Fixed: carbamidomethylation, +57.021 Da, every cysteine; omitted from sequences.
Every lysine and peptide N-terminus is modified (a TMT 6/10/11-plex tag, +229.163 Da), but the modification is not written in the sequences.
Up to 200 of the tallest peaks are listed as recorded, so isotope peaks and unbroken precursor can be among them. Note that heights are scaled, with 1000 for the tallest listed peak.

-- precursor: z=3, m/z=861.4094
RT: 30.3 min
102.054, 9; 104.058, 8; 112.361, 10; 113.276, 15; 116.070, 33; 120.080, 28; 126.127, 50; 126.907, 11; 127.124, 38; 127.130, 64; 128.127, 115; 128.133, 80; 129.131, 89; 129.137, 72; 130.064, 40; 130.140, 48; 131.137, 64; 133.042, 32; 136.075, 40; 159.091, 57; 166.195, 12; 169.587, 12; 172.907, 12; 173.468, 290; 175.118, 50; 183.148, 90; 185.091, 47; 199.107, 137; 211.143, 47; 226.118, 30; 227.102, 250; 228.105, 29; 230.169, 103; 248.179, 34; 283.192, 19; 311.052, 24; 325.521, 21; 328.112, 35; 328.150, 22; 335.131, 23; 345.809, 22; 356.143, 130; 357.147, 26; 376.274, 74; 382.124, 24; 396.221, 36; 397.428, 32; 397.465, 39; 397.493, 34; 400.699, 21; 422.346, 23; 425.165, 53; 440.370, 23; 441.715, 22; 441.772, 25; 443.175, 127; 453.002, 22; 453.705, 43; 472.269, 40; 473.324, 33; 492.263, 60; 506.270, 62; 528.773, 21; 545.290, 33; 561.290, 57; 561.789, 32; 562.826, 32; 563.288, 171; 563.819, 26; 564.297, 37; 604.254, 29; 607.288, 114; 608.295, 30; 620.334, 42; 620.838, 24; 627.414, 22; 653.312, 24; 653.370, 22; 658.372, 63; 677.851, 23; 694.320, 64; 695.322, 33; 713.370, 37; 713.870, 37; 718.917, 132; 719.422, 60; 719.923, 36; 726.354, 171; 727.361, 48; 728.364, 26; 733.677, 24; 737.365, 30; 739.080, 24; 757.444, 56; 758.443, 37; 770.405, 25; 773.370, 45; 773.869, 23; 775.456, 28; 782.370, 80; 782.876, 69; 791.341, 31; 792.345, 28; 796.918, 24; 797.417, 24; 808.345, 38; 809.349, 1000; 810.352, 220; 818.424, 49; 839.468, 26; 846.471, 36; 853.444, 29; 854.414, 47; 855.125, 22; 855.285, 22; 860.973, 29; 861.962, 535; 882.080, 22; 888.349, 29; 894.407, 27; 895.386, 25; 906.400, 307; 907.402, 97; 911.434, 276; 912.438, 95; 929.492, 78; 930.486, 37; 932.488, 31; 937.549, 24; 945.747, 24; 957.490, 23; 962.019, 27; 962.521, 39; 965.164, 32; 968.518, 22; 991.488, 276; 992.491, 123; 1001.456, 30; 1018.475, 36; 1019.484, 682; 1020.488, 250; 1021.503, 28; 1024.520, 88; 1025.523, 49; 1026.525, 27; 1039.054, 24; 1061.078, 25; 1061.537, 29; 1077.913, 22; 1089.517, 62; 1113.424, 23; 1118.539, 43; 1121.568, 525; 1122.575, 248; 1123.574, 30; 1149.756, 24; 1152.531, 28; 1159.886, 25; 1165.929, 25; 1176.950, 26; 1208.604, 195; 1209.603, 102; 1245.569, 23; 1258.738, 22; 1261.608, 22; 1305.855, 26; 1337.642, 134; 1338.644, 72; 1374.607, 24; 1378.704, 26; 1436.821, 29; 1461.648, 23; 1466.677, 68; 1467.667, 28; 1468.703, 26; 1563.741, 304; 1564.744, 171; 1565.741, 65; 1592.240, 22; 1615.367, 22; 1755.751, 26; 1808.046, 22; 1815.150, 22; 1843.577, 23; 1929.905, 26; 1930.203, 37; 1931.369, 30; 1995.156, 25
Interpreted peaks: {"175.118": "y1", "506.270": "y4", "563.288": "y5", "726.354": "y6", "854.414": "y7", "911.434": "y8", "1024.520": "y9", "1121.568": "y10", "561.290": "y10²⁺", "1208.604": "y11", "1337.642": "y12", "1466.677": "y13", "1563.741": "y14", "782.370": "y14²⁺", "492.263": "b2", "607.288": "b3", "694.320": "b4", "809.349": "b5", "906.400": "b6", "1019.484": "b7", "1245.569": "b9", "1374.607": "b10", "1461.648": "b11", "894.407": "y8-NH3", "773.370": "y14-H2O²⁺", "791.341": "b5-H2O", "991.488": "a7", "183.148": "int. PI-CO", "185.091": "int. SP", "199.107": "int. PE-CO", "211.143": "int. PI", "227.102": "int. PE", "356.143": "int. PEE", "396.221": "int. PLGQ", "443.175": "int. PEES", "653.312": "int. PIPEES", "102.054": "imm(E)", "120.080": "imm(F)", "136.075": "imm(Y)", "230.169": "intact tag", "126.127": "tag reporter", "127.124": "tag reporter", "127.130": "tag reporter", "128.127": "tag reporter", "128.133": "tag reporter", "129.131": "tag reporter", "129.137": "tag reporter", "130.140": "tag reporter", "131.137": "tag reporter", "228.105": "int. PE+i", "357.147": "int. PEE+i", "561.789": "y10²⁺+i", "608.295": "b3+i", "695.322": "b4+i", "727.361": "y6+i", "728.364": "y6+2i", "773.869": "y14-H2O²⁺+i", "782.876": "y14²⁺+i", "792.345": "b5-H2O+i", "810.352": "b5+i", "907.402": "b6+i", "912.438": "y8+i", "992.491": "a7+i", "1020.488": "b7+i", "1025.523": "y9+i", "1026.525": "y9+2i", "1122.575": "y10+i", "1123.574": "y10+2i", "1209.603": "y11+i", "1338.644": "y12+i", "1564.744": "y14+i", "1565.741": "y14+2i"}
Match: FDDSDPIPEESPLGQYGPSFR
Match probability: 99%
Other contenders: none
Modified residues: only the fixed ones
Monoisotopic mass: 2581.2176 Da
Error: -4.3 ppm
Backbone bonds with an ion: 17 of 20
Protein match: Methyltransferase-like protein (CTHT_0029030, G0S816)
Taxon: Chaetomium thermophilum
Neutral mass: 2581.206 Da
Cleavage: one end was not made by the enzyme

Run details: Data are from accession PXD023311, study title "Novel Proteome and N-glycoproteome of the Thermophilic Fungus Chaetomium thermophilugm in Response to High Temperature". The sample is from Thermochaetoides thermophila. Sample conditions: strain: CGMCC 3.17990; material: mycelium; medium: CCM medium; time: 3 days growth; temperature: 30, 50 and 55 °C mixed in one TMT set; fraction: 7. Digestion of the proteins employed trypsin. Acquired on Q Exactive Plus with HCD.